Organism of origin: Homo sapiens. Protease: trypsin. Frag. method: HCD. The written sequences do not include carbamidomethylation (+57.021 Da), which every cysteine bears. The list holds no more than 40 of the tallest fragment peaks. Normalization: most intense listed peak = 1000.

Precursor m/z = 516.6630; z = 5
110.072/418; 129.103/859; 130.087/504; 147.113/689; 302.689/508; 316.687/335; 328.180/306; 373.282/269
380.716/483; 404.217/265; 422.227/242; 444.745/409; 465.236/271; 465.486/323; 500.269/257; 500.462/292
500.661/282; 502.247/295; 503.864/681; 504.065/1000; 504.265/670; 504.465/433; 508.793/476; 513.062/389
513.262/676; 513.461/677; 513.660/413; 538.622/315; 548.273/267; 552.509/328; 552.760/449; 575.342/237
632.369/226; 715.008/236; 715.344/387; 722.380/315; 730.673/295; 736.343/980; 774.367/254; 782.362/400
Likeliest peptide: HRQPLQQKPYNNHSEM(ox)SDLLK (0.90)
Modifications: oxidation on M16
Elemental formula: C110H175N35O35S
Theoretical neutral mass: 2578.2711 Da
Error: +2.9 ppm
Matched intensity: 70%
Cleavages seen: 9 of 20
Protein: m7GpppN-mRNA hydrolase (DCP2, Q8IU60)
Fragment matches: 147.113 [y1], 373.282 [y3], 575.342 [y5], 722.380 [y6], 782.362 [y13^2], 422.227 [b3], 632.369 [b5], 316.687 [b5^2], 380.716 [b6^2], 444.745 [b7^2], 508.793 [b8^2], 736.343 [b18^3], 129.103 [y1-H2O], 130.087 [y1-NH3], 404.217 [b3-H2O], 503.864 [precursor-CH4SO^5], 513.062 [precursor-H2O^5], 513.262 [precursor-NH3^5], 110.072 [immonium H], 504.065 [precursor-CH4SO^5 13C], 504.265 [precursor-CH4SO^5 13C2], 504.465 [precursor-CH4SO^5 13C3], 513.461 [precursor-NH3^5 13C], 513.660 [precursor-NH3^5 13C2]